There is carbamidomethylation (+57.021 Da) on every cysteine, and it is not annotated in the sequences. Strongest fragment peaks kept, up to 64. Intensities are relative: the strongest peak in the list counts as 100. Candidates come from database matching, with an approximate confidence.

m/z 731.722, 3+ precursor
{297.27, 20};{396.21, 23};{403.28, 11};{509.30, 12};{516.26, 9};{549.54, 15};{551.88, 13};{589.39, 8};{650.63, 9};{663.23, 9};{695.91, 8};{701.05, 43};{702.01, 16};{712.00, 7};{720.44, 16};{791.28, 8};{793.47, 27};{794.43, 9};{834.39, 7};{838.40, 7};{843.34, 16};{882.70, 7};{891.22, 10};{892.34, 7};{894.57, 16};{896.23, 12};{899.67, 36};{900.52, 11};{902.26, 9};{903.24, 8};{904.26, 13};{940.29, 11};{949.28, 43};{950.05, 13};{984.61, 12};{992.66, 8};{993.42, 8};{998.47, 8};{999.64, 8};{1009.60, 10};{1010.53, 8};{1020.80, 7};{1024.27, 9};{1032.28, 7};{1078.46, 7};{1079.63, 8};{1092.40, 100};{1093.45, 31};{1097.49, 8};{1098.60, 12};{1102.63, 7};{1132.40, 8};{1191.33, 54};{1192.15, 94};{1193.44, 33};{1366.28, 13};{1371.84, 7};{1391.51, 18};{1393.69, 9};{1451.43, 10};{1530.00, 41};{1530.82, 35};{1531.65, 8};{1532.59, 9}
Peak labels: y3 = 297.27, y4 = 396.21, y5 = 509.30, y8 = 793.47, y9 = 894.57, y10 = 1009.60, y13²⁺ = 663.23, b9 = 998.47, b10 = 1097.49, b10²⁺ = 549.54, b13²⁺ = 701.05, b16²⁺ = 843.34, b17²⁺ = 899.67, b18²⁺ = 949.28, b19²⁺ = 992.66, y11-H2O = 1078.46, y12-H2O²⁺ = 589.39, b14-H2O²⁺ = 720.44, b12²⁺ or y19-H2O³⁺ = 650.63, b10-H2O or y11-NH3 = 1079.63, y8 M+1 = 794.43, y10 M+1 = 1010.53
Candidate peptides:
#1 LLEASHAFEVSDTGNLIVSGK[+6.0201], 0.99
PTMs: a heavy SILAC label on K21
Molecular formula: C90[13C]6H155N25O33
Explained intensity: 33%
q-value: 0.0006
From protein: Fatty acid synthase (Fasn, P19096)
Position in protein: 937-957
Observed mass: 2192.144 Da
Order not fixed by the main ion series: L1-F8, G14-L16, G20-K21

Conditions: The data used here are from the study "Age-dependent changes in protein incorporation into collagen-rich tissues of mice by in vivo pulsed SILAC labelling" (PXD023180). Species: Mus musculus. Recorded for this sample: treatment: pulsed SILAC heavy lysine diet. The proteins underwent trypsin digestion. For these spectra the fragmentation method was CID. Low-resolution MS/MS; allow 0.5 m/z on fragment masses.